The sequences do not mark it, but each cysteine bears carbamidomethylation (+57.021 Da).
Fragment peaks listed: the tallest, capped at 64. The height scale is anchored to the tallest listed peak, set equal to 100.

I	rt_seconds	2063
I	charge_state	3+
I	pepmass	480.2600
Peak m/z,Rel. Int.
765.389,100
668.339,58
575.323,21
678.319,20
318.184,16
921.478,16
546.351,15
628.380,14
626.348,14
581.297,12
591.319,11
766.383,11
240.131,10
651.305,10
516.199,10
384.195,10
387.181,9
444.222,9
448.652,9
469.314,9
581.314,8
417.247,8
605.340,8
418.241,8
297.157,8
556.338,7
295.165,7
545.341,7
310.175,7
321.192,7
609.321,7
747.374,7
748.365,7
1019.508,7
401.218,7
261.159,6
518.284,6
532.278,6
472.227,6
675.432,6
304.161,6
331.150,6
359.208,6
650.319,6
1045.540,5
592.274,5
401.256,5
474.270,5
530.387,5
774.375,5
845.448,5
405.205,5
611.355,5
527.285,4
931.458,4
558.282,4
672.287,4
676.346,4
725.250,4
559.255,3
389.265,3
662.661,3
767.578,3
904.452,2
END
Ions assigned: 240.131 b2-H2O | 261.159 internal FL | 318.184 internal FLG | 401.218 y3-NH3 | 405.205 b3 | 417.247 internal FLGV | 418.241 y3 | 558.282 b5-NH3 | 575.323 b5 | 581.297 y4 | 591.319 y10^2+ | 650.319 y5-H2O | 651.305 y5-NH3 | 668.339 y5 | 747.374 y6-H2O | 748.365 y6-NH3 | 765.389 y6 | 904.452 y8-NH3 | 921.478 y8
Candidates:
#1 EKFLGVPSYKDR [0.99]
Formula: C66H103N17O19; Calculated monoisotopic mass: 1437.7616 Da; Precursor mass error: -2.4 ppm; Bonds covered: 8 of 11; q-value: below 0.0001

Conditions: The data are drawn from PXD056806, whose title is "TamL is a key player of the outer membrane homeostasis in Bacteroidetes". Source species: Flavobacterium johnsoniae. Recorded for this sample: medium: CYE medium. The proteins were cleaved with trypsin. Instrument: timsTOF Pro.